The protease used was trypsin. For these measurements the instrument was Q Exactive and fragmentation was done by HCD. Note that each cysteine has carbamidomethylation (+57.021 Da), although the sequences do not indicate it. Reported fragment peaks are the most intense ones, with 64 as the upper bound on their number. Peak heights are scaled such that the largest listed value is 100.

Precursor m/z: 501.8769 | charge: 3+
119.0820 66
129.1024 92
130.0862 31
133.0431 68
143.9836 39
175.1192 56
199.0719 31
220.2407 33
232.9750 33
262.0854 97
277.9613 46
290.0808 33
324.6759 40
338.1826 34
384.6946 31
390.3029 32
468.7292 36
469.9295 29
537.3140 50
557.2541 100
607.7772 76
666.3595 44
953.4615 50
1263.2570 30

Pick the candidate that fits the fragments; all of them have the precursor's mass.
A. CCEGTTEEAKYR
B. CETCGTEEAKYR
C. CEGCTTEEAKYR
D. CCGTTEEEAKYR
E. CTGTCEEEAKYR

(B)
Number of matched b and y ions: 4 for A, 8 for B, 6 for C, 4 for D and 5 for E.

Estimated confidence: 0.99
Peak annotations: 557.2541 y9^2; 262.0854 a2; 607.7772 y10^2; 133.0431 a1; 175.1192 y1; 537.3140 y4; 953.4615 y8; 666.3595 y5; 324.6759 y5-H2O^2; 468.7292 y8-NH3^2; 338.1826 y2; 290.0808 b2